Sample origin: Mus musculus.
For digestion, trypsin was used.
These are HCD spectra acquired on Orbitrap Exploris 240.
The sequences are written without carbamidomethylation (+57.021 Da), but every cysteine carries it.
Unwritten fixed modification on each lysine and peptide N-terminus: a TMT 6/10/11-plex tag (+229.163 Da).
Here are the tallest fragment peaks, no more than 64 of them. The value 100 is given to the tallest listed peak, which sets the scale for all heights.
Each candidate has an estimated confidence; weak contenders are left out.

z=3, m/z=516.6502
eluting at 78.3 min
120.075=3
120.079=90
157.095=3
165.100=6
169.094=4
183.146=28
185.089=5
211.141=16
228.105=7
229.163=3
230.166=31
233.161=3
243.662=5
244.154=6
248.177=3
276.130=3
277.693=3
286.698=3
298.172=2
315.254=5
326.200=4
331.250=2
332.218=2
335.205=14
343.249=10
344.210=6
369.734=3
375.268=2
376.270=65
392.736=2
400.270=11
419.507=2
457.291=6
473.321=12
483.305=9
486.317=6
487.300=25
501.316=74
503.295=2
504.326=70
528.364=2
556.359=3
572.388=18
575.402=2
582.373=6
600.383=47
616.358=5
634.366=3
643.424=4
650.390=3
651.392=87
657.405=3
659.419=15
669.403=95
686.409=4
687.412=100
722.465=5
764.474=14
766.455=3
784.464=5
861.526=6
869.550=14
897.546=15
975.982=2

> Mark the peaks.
{"376.27": "y1 +K", "504.33": "y2 +Q", "651.39": "y3 +F", "326.20": "y3++", "764.47": "y4 +L", "861.53": "y5 +P", "343.25": "b1 +I", "400.27": "b2 +G", "501.32": "b3 +T", "600.38": "b4 +V", "687.41": "b5 +S", "784.46": "b6 +P", "897.55": "b7 +L", "486.32": "y2-H2O", "487.30": "y2-NH3", "244.15": "y2-NH3++", "634.37": "y3-NH3", "483.31": "b3-H2O", "582.37": "b4-H2O", "669.40": "b5-H2O", "766.46": "b6-H2O", "315.25": "a1", "473.32": "a3", "572.39": "a4", "659.42": "a5", "869.55": "a7", "157.10": "int. SP-CO", "183.15": "int. PL-CO", "185.09": "int. SP", "211.14": "int. PL", "276.13": "int. FQ", "298.17": "int. SPL", "120.08": "Imm-F", "230.17": "tag ion"}

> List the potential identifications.
IGTVSPLFQK (0.99)